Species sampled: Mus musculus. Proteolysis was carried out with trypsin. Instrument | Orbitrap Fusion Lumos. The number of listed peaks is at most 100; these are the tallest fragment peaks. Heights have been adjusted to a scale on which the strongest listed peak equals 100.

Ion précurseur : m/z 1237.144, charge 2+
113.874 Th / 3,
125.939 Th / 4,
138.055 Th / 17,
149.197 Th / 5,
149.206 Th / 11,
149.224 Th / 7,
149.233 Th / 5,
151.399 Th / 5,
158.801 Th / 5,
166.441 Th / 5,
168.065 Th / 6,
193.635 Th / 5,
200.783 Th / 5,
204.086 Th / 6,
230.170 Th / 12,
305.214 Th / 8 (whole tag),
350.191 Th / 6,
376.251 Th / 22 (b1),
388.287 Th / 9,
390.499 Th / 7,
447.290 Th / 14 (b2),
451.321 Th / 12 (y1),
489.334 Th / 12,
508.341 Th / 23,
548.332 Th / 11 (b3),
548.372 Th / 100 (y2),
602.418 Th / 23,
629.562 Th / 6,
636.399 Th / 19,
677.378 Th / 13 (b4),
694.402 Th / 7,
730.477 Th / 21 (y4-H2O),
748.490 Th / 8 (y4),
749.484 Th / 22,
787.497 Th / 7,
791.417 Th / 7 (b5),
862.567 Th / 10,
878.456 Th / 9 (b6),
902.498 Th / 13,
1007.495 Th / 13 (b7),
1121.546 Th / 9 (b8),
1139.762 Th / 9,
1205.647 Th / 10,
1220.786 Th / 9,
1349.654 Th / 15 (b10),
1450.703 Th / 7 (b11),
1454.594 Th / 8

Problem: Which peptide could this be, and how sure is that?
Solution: {"[+304.2071]-AATENSENDITM[+15.9949]QSLPK[+304.2071]": "99%"}

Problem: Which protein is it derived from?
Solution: Transcriptional regulator ATRX (Atrx, Q61687), residues 106 to 122.